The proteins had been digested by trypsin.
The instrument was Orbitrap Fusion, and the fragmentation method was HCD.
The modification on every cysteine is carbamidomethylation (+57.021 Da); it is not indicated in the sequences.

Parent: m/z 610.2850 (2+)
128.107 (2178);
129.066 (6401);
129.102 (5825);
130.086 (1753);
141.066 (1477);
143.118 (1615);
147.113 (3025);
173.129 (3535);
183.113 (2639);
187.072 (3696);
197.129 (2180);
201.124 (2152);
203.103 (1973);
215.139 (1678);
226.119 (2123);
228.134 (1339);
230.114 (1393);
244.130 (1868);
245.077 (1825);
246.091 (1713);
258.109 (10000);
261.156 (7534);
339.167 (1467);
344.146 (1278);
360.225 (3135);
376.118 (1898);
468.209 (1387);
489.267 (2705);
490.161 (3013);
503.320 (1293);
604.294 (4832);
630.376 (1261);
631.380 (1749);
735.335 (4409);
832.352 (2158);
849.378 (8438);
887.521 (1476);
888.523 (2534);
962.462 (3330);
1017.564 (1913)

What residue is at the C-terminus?
Residue: lysine (K).

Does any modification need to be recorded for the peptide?
Modifications to report: none.

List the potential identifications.
AGELNMDEVNK
Confidence: 99%

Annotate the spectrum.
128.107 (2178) n/a;
129.066 (6401) b(2);
129.102 (5825) y(1)-H2O;
130.086 (1753) y(1)-NH3;
141.066 (1477) n/a;
143.118 (1615) n/a;
147.113 (3025) y(1);
173.129 (3535) n/a;
183.113 (2639) n/a;
187.072 (3696) GE internal;
197.129 (2180) n/a;
201.124 (2152) n/a;
203.103 (1973) n/a;
215.139 (1678) n/a;
226.119 (2123) n/a;
228.134 (1339) LN internal;
230.114 (1393) a(3);
244.130 (1868) y(2)-NH3;
245.077 (1825) DE internal;
246.091 (1713) NM internal;
258.109 (10000) b(3);
261.156 (7534) y(2);
339.167 (1467) n/a;
344.146 (1278) DEV internal;
360.225 (3135) y(3);
376.118 (1898) MDE internal;
468.209 (1387) b(5)-NH3;
489.267 (2705) y(4);
490.161 (3013) NMDE internal;
503.320 (1293) n/a;
604.294 (4832) y(5);
630.376 (1261) n/a;
631.380 (1749) n/a;
735.335 (4409) y(6);
832.352 (2158) y(7)-NH3;
849.378 (8438) y(7);
887.521 (1476) n/a;
888.523 (2534) n/a;
962.462 (3330) y(8);
1017.564 (1913) n/a